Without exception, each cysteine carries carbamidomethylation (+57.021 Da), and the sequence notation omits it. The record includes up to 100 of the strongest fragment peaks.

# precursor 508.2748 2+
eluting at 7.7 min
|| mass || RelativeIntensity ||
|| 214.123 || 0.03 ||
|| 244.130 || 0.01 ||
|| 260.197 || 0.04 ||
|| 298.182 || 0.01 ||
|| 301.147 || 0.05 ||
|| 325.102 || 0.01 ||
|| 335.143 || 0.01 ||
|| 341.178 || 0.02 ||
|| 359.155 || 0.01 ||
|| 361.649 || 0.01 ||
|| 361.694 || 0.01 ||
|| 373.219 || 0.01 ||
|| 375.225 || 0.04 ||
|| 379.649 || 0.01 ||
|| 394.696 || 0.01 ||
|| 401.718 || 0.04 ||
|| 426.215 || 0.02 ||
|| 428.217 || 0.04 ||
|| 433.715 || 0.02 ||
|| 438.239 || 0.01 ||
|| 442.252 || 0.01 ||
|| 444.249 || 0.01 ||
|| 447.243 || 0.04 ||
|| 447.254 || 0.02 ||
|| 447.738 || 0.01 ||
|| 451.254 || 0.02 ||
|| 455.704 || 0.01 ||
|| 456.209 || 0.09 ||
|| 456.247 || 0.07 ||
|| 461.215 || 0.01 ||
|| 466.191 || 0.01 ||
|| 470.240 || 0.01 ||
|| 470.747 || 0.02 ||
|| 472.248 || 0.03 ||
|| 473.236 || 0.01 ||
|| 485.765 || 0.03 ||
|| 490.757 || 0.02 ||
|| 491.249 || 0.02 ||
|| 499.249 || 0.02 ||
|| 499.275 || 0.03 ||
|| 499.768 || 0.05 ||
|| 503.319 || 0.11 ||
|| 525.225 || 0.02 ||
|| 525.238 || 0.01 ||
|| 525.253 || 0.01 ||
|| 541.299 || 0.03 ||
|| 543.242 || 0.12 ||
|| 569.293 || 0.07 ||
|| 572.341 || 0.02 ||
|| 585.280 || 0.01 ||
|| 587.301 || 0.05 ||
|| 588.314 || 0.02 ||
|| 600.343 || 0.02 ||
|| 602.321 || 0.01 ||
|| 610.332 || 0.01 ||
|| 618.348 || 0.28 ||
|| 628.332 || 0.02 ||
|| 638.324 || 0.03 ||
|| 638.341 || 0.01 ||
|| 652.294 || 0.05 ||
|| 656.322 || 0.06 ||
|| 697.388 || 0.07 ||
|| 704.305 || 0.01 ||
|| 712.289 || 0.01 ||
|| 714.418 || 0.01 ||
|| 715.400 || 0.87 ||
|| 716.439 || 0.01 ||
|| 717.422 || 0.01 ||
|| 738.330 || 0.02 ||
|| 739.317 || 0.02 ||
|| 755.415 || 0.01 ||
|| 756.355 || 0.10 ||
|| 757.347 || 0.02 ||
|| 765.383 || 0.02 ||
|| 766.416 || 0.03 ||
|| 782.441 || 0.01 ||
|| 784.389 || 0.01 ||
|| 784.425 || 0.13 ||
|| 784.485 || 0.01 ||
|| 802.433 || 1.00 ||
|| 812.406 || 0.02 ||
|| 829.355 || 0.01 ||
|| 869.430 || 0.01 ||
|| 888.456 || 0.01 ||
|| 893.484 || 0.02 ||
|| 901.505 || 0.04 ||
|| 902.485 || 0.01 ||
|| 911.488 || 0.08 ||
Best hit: NVSPN[Deamidated]KDIK (0.99)
Mods: deamidation on N5; Formula: C43H74N12O16; Cleavages seen: 8 of 8; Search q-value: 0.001; Stretches of unproven order: none
Ion assignments: 244.130 = int. N[Deamidated]K, 260.197 = y2, 301.147 = b3, 359.155 = int. N[Deamidated]KD, 375.225 = y3, 401.718 = y7²⁺, 426.215 = b8-H2O²⁺, 428.217 = int. SPN[Deamidated]K, 442.252 = y8-H2O²⁺, 451.254 = y8²⁺, 456.209 = int. PN[Deamidated]KD, 499.275 = parent-H2O²⁺, 499.768 = parent-NH3²⁺, 503.319 = y4, 569.293 = int. PN[Deamidated]KDI, 600.343 = y5-H2O, 618.348 = y5, 697.388 = y6-H2O, 715.400 = y6, 739.317 = b7-NH3, 756.355 = b7, 784.425 = y7-H2O, 802.433 = y7, 869.430 = b8, 901.505 = y8

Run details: Organisms in this study: Pichia kudriavzevii and Pichia kluyveri. Recorded for this sample: material: cells from culture; treatment: mono-culture. The protease used was trypsin. Spectrometer: timsTOF Pro.